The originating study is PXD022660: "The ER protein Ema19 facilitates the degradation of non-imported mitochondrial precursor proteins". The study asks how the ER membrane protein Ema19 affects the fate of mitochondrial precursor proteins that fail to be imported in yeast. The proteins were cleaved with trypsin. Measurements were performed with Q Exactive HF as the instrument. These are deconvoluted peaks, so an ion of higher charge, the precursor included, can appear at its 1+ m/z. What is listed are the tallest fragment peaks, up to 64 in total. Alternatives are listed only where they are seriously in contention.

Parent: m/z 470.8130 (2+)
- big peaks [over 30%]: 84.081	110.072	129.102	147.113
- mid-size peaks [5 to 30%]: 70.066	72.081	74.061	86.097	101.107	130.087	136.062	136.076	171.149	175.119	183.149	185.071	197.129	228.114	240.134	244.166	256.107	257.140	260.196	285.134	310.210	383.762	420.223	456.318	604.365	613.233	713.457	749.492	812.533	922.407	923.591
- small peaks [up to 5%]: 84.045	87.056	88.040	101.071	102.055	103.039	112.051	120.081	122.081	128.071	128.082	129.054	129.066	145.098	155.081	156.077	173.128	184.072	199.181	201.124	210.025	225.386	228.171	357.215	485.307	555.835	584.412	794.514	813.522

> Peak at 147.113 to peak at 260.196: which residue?
The two peaks differ by 113.083; this matches leucine or isoleucine (L/I), residue mass 113.084.

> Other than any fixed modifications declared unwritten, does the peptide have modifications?
No modifications to list.

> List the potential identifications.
{"KVEKPVIK": "almost certain"}

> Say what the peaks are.
immonium P at 70.066 | immonium V at 72.081 | immonium E-H2O at 84.045 | immonium K-NH3 at 84.081 | immonium L/I at 86.097 | a1 at 101.107 | immonium E at 102.055 | y1-H2O at 129.102 | y1-NH3 at 130.087 | y1 at 147.113 | b2 at 228.171 | y2 at 260.196 | PVI internal at 310.210 | b3 at 357.215 | y4 at 456.318 | b4 at 485.307 | y5 at 584.412 | y6 at 713.457 | b7 at 794.514 | y7 at 812.533

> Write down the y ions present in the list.
y1, y2, y4, y5, y6 and y7.

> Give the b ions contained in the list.
b2, b3, b4 and b7.